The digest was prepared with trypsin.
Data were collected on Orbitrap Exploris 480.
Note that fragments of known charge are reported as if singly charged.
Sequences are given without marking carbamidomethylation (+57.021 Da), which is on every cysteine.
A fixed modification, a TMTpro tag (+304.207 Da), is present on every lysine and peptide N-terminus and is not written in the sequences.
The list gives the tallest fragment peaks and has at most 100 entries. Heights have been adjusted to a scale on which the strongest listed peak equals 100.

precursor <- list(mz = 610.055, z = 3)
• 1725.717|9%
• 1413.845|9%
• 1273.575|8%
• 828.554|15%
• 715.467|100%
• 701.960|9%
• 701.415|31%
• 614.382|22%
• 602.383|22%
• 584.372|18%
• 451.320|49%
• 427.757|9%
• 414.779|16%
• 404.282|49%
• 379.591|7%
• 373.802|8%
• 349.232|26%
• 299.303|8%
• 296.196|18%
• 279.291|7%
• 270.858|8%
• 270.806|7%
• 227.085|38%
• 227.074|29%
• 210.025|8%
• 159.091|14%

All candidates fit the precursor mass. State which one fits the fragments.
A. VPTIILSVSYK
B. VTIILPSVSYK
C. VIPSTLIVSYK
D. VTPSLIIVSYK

Answer: A
Match counts for b and y ions: 7 for A, 4 for B, 4 for C and 5 for D.

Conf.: 0.99
Peak annotations: {"b1": 404.28, "y1": 451.32, "b3-H2O": 584.37, "b3": 602.38, "y2": 614.38, "y3": 701.42, "b4": 715.47, "b5": 828.55}